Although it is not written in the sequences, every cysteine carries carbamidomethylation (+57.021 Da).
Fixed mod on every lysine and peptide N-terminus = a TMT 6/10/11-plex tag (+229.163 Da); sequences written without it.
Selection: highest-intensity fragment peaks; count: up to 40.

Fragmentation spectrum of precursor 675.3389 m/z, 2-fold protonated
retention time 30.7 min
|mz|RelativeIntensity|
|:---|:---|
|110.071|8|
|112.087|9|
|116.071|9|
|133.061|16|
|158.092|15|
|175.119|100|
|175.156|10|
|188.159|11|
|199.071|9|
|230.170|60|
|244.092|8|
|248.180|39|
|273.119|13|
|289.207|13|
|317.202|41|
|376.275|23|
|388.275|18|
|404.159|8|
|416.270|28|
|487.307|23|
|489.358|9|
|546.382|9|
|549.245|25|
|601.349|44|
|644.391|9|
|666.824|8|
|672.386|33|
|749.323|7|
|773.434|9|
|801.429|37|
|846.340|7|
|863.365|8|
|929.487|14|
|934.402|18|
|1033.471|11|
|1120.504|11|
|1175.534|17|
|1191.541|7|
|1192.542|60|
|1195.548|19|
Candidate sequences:
1. SVANAEQMDR - 0.99
Calculated monoisotopic mass: 1348.6608 Da; Bond coverage: 8 of 9; Precursor neutral mass: 1348.663 Da; Order taken from the database: M8-D9
Fragment ions:
immonium R-NH3: 112.087
y1-NH3: 158.092
y1: 175.119
whole tag: 230.170
y2-NH3: 273.119
a1: 289.207
b1: 317.202
a2: 388.275
y3-NH3: 404.159
b2: 416.270
b3: 487.307
y4: 549.245
b4: 601.349
a5: 644.391
parent-NH3^2: 666.824
b5: 672.386
y6: 749.323
a6: 773.434
b6: 801.429
y7-NH3: 846.340
y7: 863.365
b7: 929.487
y8: 934.402
y9: 1033.471

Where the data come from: Digestion enzyme: trypsin.